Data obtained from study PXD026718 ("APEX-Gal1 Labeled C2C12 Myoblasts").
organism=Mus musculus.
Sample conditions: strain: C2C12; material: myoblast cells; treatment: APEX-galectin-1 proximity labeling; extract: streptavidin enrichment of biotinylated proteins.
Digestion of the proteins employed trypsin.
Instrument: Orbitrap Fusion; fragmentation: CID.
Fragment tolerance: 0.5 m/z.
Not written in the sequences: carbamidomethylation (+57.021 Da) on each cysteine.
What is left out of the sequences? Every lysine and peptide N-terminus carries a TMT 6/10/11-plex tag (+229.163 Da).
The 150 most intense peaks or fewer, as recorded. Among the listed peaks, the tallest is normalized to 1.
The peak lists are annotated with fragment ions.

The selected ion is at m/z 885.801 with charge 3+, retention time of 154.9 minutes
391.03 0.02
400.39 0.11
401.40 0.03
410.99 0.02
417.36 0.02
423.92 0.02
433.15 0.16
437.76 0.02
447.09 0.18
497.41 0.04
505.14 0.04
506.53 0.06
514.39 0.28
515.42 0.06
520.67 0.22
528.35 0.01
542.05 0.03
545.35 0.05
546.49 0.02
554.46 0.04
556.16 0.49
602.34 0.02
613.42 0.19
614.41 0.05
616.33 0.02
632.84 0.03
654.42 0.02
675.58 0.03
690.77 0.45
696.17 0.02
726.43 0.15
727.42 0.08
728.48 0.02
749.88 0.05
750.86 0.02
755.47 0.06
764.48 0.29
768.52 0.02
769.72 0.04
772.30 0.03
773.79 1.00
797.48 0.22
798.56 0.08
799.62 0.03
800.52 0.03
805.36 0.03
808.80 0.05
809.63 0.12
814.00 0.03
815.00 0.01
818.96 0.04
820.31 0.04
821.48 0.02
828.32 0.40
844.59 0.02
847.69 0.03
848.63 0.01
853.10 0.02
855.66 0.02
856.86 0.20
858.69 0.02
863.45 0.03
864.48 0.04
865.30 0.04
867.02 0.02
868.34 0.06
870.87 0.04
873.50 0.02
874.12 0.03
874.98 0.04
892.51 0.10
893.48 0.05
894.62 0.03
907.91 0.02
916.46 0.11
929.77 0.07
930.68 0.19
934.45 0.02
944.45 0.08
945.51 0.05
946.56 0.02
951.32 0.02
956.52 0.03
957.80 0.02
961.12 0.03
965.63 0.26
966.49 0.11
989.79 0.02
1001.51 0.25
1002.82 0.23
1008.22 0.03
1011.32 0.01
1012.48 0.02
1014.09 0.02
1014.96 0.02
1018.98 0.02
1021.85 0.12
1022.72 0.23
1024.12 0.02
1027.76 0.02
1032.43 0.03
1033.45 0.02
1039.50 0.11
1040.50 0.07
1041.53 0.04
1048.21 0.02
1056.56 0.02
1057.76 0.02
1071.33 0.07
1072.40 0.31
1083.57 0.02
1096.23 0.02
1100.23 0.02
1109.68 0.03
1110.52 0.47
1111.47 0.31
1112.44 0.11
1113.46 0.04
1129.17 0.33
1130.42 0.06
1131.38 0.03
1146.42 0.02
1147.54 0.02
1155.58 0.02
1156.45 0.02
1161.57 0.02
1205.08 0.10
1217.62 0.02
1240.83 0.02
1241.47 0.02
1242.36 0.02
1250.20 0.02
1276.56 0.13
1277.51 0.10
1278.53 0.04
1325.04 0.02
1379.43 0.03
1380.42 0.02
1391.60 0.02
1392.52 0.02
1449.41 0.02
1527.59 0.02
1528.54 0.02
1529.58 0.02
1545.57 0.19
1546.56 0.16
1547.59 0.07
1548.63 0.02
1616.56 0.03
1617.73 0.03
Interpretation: not identified
Measured neutral mass: 2654.381 Da